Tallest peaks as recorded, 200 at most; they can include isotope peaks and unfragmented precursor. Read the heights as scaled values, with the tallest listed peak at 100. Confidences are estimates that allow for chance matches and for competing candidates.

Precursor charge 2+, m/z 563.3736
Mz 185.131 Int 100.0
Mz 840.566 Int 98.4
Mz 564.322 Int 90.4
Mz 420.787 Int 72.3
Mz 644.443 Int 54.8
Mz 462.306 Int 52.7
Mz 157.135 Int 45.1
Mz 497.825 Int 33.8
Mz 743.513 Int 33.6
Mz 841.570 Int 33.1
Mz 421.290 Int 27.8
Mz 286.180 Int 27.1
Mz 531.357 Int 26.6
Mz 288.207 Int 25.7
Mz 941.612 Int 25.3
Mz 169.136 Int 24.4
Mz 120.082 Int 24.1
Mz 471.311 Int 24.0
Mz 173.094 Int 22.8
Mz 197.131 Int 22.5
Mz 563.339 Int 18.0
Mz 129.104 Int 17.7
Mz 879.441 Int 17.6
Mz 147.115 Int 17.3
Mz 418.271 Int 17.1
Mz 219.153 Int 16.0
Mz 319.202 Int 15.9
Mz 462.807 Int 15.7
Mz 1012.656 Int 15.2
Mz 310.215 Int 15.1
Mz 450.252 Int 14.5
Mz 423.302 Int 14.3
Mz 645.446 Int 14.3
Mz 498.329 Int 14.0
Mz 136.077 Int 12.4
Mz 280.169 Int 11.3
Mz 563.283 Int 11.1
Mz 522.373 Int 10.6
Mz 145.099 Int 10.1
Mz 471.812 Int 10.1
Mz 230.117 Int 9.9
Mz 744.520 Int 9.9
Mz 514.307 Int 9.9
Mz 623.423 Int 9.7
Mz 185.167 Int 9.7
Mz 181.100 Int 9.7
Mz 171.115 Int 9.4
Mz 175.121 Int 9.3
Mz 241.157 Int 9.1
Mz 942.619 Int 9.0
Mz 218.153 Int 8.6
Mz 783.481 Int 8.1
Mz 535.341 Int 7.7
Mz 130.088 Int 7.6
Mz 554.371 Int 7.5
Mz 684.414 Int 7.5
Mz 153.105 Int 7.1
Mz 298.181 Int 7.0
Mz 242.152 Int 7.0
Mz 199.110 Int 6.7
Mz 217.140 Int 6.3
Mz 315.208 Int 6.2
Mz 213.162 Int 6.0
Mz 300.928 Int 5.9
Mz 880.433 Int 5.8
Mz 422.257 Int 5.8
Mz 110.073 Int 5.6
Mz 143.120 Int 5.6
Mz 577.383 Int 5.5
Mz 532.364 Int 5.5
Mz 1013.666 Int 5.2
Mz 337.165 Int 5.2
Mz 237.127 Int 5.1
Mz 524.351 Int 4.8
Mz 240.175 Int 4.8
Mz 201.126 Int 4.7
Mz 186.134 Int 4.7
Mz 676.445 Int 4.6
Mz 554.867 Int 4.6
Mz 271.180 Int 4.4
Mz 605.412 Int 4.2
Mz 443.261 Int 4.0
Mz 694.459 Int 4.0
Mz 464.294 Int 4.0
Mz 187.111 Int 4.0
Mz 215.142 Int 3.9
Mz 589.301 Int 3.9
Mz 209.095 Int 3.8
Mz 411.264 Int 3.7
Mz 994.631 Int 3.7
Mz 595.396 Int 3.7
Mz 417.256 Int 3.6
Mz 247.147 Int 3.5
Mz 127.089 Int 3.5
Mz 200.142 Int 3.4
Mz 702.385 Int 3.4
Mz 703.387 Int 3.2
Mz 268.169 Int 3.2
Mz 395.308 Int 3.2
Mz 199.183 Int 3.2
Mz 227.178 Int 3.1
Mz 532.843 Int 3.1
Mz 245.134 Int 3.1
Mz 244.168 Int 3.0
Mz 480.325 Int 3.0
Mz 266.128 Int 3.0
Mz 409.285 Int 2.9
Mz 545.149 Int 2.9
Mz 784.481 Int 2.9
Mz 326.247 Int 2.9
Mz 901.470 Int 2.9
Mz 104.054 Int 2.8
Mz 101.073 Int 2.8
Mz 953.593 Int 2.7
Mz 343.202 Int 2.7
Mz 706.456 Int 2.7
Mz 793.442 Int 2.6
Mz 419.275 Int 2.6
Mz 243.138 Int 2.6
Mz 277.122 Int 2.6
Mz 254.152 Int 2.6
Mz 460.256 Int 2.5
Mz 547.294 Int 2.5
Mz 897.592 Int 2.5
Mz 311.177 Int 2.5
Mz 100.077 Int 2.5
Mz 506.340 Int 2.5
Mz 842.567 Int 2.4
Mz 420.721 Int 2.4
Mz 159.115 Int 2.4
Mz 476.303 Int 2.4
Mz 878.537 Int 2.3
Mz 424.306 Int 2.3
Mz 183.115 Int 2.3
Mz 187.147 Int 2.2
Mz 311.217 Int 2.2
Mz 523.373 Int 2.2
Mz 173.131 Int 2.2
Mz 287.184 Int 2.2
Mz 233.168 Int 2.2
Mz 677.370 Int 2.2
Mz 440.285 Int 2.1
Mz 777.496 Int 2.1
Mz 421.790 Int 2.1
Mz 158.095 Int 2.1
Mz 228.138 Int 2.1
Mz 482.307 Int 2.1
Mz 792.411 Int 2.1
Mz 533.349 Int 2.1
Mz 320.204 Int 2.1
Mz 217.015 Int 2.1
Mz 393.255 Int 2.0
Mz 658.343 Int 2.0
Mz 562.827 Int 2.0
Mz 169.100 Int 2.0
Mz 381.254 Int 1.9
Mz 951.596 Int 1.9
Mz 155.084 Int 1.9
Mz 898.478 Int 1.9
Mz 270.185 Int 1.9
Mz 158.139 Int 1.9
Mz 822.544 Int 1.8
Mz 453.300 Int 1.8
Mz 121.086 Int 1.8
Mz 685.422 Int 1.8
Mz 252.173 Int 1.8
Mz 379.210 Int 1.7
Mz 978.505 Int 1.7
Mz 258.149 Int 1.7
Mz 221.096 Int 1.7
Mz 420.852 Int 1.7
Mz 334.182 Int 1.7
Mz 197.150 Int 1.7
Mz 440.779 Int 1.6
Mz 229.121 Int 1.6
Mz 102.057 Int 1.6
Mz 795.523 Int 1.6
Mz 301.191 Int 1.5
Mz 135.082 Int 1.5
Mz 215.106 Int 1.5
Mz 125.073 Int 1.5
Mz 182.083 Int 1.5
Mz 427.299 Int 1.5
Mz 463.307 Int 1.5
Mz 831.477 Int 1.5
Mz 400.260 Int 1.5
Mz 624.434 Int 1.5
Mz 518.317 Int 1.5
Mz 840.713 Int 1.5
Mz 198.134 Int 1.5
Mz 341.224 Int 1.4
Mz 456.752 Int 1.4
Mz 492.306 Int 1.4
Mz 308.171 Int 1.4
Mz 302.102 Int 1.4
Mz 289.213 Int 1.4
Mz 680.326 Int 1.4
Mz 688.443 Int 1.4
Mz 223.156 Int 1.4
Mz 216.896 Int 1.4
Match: IATPVLLVTAK
Conf.: 99%
Competing matches: nothing close
Modified residues: none
Formula: C53H96N12O14
Calculated mass: 1124.7169 Da
Intensity explained: 65%
Backbone bonds with an ion: 10 of 10
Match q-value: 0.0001
Measured neutral mass: 1124.733 Da
Order not fixed by the main ion series: none
Fragment annotation: 185.131 = b2, 840.566 = y8, 420.787 = y8^2+, 644.443 = y6, 462.306 = y9-H2O^2+, 157.135 = a2, 497.825 = y10-H2O^2+, 743.513 = y7, 841.570 = y8 isotope, 421.290 = y8^2+ isotope, 286.180 = b3, 531.357 = y5, 941.612 = y9, 169.136 = int(PV-CO), 471.311 = y9^2+, 173.094 = int(AT), 197.131 = int(PV), 129.104 = y1-H2O, 147.115 = y1, 418.271 = y4, 319.202 = y3, 462.807 = y9-H2O^2+ isotope, 1012.656 = y10, 310.215 = int(PVL), 423.302 = int(PVLL), 645.446 = y6 isotope, 498.329 = y10-H2O^2+ isotope, 280.169 = int(TPV-H2O), 522.373 = int(PVLLV), 145.099 = int(AT-CO), 471.812 = y9^2+ isotope, 744.520 = y7 isotope, 623.423 = int(PVLLVT), 185.167 = int(VL-CO), 181.100 = int(TP-H2O), 171.115 = int(TP-CO), 942.619 = y9 isotope, 218.153 = y2, 130.088 = y1-NH3, 554.371 = prec-H2O^2+, 298.181 = int(TPV), 199.110 = int(TP), 213.162 = int(VL), 577.383 = b6-H2O, 532.364 = y5 isotope, 1013.666 = y10 isotope, 201.126 = y2-NH3, 186.134 = b2 isotope, 464.294 = b5-H2O, 411.264 = int(TPVL), 200.142 = y2-H2O, 268.169 = b3-H2O, 199.183 = int(LL-CO), 227.178 = int(LL), 326.247 = int(VLL), 419.275 = y4 isotope, 842.567 = y8 2nd isotope, 424.306 = int(PVLL) isotope, 311.217 = int(PVL) isotope, 523.373 = int(PVLLV) isotope, 287.184 = b3 isotope, 421.790 = y8^2+ 2nd isotope, 482.307 = b5, 320.204 = y3 isotope, 155.084 = int(AT-H2O), 158.139 = a2 isotope, 301.191 = y3-H2O, 427.299 = int(LLVT), 463.307 = y9-H2O^2+ 2nd isotope, 400.260 = y4-H2O, 198.134 = int(PV) isotope

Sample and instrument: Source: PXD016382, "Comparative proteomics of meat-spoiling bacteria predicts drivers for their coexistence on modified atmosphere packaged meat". Recorded for this sample: material: bacterial cells; medium: meat simulation medium; time: exponential growth phase. Digestion: trypsin. Tandem mass spectra were obtained on Q Exactive HF-X by means of HCD fragmentation.